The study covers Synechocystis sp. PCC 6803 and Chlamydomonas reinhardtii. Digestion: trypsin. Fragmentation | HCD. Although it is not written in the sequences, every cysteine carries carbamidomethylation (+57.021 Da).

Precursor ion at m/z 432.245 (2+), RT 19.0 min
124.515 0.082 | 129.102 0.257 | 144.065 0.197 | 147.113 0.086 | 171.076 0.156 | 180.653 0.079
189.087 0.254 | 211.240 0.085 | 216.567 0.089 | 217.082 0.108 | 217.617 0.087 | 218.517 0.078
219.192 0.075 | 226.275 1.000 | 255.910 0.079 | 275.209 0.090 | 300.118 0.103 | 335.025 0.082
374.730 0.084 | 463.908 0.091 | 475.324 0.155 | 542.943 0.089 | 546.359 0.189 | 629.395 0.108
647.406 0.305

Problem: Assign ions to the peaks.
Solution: y1+ at 147.113, y2+ at 275.209, y4+ at 475.324, y5+ at 546.359, y6+ at 647.406, y7++ at 374.730, b2+ at 217.082, y1-H2O+ at 129.102, y6-H2O+ at 629.395, b3-H2O+ at 300.118, a2+ at 189.087

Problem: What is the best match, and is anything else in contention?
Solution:
1. DTTASLKK (firm)

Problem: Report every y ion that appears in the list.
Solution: y1, y2, y4, y5, y6 and y7.

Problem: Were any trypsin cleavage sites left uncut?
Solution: 1 missed, following K7.